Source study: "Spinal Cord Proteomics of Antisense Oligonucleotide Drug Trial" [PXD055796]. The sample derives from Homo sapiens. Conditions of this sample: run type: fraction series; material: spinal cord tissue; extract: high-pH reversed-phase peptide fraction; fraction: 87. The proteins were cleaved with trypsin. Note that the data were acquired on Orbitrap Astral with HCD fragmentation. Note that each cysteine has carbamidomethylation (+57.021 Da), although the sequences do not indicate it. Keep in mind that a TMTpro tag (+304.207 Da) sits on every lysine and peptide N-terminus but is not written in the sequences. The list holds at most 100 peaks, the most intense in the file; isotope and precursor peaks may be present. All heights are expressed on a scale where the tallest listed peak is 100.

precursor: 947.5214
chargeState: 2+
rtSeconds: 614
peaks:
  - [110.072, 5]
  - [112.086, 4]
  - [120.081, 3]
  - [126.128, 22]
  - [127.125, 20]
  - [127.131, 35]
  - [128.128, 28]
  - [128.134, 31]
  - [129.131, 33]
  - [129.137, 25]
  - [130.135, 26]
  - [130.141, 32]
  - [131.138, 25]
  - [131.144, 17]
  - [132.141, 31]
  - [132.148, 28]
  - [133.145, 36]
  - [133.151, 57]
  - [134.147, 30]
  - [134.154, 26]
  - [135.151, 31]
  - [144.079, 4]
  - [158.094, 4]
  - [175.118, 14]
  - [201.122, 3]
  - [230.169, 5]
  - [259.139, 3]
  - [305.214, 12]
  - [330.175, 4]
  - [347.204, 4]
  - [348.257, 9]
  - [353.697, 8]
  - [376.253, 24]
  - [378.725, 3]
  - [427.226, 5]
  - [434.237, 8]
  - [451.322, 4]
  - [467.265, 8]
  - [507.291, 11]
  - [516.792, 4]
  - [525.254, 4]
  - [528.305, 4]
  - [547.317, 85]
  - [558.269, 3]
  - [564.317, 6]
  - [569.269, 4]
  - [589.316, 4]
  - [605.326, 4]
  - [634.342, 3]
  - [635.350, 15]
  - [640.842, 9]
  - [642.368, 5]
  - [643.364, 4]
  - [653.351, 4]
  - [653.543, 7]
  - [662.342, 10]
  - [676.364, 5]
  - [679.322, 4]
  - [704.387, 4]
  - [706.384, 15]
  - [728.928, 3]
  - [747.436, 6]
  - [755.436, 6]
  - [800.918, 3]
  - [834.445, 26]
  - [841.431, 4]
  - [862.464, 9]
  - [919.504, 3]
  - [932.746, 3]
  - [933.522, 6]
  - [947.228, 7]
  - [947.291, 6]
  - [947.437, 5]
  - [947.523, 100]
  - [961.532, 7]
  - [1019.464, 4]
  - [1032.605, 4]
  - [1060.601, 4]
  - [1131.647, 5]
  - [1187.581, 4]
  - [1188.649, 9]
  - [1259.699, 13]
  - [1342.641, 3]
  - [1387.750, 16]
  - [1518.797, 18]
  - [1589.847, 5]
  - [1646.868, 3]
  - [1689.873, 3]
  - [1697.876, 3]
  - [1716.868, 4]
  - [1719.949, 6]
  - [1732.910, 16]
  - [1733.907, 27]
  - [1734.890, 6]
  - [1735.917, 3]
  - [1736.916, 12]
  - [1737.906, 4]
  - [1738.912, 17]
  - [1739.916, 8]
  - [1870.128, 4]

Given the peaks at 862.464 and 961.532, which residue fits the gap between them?
Delta = 99.068; match: valine (V) (residue mass 99.068).

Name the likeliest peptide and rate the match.
AMGAAQVVVTDLSATR, 99%

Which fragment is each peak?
[(112.086, "Imm-R-NH3"), (126.128, "tag reporter"), (127.125, "tag reporter"), (127.131, "tag reporter"), (128.128, "tag reporter"), (128.134, "tag reporter"), (129.131, "tag reporter"), (129.137, "tag reporter"), (130.135, "tag reporter"), (130.141, "tag reporter"), (131.138, "tag reporter"), (131.144, "tag reporter"), (132.141, "tag reporter"), (132.148, "tag reporter"), (133.145, "tag reporter"), (133.151, "tag reporter"), (134.147, "tag reporter"), (134.154, "tag reporter"), (135.151, "tag reporter"), (158.094, "y1-NH3+"), (175.118, "y1+"), (201.122, "int. VT"), (259.139, "y2-NH3+"), (305.214, "cleaved tag"), (330.175, "y3-NH3+"), (347.204, "y3+"), (348.257, "a1+"), (376.253, "b1+"), (434.237, "y4+"), (507.291, "b2+"), (547.317, "y5+"), (564.317, "b3+"), (635.350, "b4+"), (662.342, "y6+"), (706.384, "b5+"), (834.445, "b6+"), (862.464, "y8+"), (933.522, "b7+"), (947.523, "prec++"), (961.532, "y9+"), (1060.601, "y10+"), (1131.647, "b9+"), (1188.649, "y11+"), (1259.699, "y12+"), (1387.750, "y14+"), (1518.797, "y15+"), (1719.949, "b15+")]